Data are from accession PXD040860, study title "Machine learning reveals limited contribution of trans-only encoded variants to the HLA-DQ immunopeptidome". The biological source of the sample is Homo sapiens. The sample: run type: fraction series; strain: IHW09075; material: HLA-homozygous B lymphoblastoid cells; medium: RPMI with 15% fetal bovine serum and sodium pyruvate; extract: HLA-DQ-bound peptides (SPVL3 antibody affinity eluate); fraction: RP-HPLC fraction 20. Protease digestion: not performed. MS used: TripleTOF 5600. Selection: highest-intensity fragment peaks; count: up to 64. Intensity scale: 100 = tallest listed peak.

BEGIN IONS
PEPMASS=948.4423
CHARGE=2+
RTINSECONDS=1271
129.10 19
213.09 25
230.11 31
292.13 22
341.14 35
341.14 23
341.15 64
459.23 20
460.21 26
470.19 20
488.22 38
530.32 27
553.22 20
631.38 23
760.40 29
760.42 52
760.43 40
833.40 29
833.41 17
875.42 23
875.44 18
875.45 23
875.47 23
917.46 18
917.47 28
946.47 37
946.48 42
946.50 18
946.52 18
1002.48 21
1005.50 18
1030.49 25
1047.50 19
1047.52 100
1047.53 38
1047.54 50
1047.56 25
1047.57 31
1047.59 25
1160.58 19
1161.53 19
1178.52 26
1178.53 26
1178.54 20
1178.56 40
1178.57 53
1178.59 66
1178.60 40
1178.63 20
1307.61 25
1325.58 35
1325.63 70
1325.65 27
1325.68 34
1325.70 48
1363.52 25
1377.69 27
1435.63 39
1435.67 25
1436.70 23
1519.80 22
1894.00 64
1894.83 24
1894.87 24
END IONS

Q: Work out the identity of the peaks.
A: 213.09 is b2-H2O; 341.15 is PDQ internal; 488.22 is PDQF internal; 530.32 is y4; 553.22 is b5-H2O; 631.38 is y5; 760.40 is y6; 833.40 is y14++; 875.42 is y7; 946.47 is y8; 1030.49 is y9-NH3; 1047.52 is y9; 1160.58 is y10-H2O; 1161.53 is y10-NH3; 1178.54 is y10; 1307.61 is y11-H2O; 1325.63 is y11; 1435.67 is y12-H2O; 1436.70 is y12-NH3

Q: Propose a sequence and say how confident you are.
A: ETPDQFMTADETRNLQ 99%